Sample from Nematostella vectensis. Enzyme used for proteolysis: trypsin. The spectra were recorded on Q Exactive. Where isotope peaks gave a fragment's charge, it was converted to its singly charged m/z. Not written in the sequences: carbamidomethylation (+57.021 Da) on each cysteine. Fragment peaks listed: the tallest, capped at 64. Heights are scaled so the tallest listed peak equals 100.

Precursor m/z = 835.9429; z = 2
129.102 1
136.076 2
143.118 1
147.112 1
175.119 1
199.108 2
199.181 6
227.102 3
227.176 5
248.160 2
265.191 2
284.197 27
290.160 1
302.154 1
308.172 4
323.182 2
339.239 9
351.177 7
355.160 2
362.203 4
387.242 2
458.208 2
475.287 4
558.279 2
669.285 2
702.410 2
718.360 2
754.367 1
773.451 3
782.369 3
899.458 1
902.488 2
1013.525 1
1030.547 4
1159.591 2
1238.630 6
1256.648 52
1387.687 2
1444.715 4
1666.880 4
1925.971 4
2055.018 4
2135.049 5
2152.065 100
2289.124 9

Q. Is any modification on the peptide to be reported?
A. No, nothing to report.

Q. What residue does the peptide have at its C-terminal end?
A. Lysine, written K.

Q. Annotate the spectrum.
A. 1256.648 (y11), 284.197 (b3), 199.181 (a2), 1238.630 (y11-H2O), 227.176 (b2), 1030.547 (y9), 1444.715 (y13), 362.203 (y3), 475.287 (y4), 773.451 (y7), 227.102 (internal PE), 199.108 (internal PE-CO), 902.488 (y8), 702.410 (y6), 1387.687 (y12), 355.160 (internal PEQ), 669.285 (internal PEQEAN), 1159.591 (y10), 248.160 (y2), 129.102 (y1-H2O), 1013.525 (y9-NH3), 147.112 (y1), 302.154 (internal LGM)

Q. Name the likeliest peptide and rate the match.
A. LLGMPEQEANIINTK 0.99

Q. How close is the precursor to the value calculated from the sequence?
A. Expected m/z 835.9427; deviation +0.2 ppm.

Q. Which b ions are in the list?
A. b2 and b3.